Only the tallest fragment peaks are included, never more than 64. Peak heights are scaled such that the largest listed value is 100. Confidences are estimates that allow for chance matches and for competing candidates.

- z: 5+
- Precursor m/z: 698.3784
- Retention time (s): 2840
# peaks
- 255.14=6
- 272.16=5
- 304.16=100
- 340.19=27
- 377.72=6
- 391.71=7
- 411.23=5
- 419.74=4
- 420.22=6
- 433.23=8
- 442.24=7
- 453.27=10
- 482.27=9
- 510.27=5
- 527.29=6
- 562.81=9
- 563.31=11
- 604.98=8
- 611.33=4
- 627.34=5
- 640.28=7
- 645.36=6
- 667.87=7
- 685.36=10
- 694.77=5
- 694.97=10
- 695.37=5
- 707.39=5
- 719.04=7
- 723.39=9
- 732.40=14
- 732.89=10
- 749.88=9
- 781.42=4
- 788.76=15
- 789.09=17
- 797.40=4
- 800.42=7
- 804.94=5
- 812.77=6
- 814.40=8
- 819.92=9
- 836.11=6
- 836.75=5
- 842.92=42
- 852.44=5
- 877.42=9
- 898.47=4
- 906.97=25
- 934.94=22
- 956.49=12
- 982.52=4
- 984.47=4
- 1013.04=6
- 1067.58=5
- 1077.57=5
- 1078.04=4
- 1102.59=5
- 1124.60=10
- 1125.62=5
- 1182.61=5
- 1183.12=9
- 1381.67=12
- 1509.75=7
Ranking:
1. GSKGTLTHTVAAPIEIVKGEEGVLNVTRPNDER: 99%
Mods: none
Theoretical neutral mass: 3486.8431 Da
Intensity explained: 68%
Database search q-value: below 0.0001
From protein: Large ribosomal subunit protein uL6 (rplF, A0ABY6IA43)
Position in protein: 28-60
Taxon: Streptomyces peucetius
Order not shown by the fragments: G1-T7, G22-D31, E32-R33
Assignments: 304.16 [y2], 842.92 [y15 2+], 340.19 [int. PIE], 906.97 [y16 2+], 788.76 [y21 3+], 732.40 [b15 2+], 956.49 [y17 2+], 563.31 [b12 2+ M+1], 453.27 [int. PIEI], 694.97 [parent-NH3 5+], 1124.60 [b12], 685.36 [y12 2+], 749.88 [y13 2+], 723.39 [b15-H2O 2+], 562.81 [b12 2+], 433.23 [b9-H2O 2+], 814.40 [y14 2+], 604.98 [y16 3+], 667.87 [b14 2+], 442.24 [b9 2+], 391.71 [b8 2+], 1013.04 [y18 2+], 645.36 [b7], 836.11 [y23 3+], 527.29 [b11 2+], 255.14 [b3-H2O], 1182.61 [y21 2+], 627.34 [b7-H2O], 1077.57 [y19 2+], 272.16 [int. GTL], 411.23 [int. APIE], 694.77 [parent-H2O 5+], 898.47 [y16-NH3 2+], 611.33 [b13 2+], 982.52 [b10]

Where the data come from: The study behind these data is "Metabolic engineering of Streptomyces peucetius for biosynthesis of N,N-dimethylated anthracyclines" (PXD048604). organism=Streptomyces peucetius subsp. caesius. The digest was prepared with trypsin. MS instrument: Q Exactive HF | fragmentation: HCD.